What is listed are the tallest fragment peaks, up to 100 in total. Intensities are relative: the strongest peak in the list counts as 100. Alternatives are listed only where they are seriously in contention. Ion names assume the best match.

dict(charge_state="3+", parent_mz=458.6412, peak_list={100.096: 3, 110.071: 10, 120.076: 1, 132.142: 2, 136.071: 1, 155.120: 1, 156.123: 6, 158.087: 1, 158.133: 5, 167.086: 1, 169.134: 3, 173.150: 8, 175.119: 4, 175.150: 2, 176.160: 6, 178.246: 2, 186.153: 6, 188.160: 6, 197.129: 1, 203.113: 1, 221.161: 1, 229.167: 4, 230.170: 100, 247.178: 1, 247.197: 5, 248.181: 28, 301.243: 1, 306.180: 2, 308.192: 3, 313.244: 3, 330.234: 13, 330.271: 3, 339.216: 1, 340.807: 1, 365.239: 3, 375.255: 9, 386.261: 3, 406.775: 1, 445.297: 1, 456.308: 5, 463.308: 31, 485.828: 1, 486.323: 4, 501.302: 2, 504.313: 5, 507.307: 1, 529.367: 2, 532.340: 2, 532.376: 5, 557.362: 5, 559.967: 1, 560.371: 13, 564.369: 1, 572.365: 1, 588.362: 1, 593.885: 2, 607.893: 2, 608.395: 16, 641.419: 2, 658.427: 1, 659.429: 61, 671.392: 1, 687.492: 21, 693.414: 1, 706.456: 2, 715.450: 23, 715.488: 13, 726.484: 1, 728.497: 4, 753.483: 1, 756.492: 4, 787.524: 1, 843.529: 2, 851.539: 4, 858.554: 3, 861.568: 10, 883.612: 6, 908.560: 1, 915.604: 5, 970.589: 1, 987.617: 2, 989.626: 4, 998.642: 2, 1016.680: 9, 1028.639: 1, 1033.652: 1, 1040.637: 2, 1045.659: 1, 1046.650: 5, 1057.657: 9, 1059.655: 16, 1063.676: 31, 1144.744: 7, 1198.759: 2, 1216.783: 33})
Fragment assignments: y2 (463.308), y4 (659.429), y5 (1016.680), b3 (715.488), b4++ (406.775), b5++ (456.308), b6 (998.642), y2-H2O (445.297), y4-H2O (641.419), a2 (330.234), a3 (687.492), intact tag (230.170)
Ranked matches:
* [TMT6plex]-GAK[TMT6plex]PVSK[TMT6plex]: 0.40
* [TMT6plex]-GAK[TMT6plex]PSVK[TMT6plex]: 0.35
* none of these: 0.25
These differ by one swap of neighbours.
Neutral mass: 1372.902 Da

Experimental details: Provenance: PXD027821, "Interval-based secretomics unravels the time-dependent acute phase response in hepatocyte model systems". The sample under study is from Homo sapiens. Sample details: material: secretome (cell culture supernatant). Protease for the digest: trypsin. The data come from Q Exactive.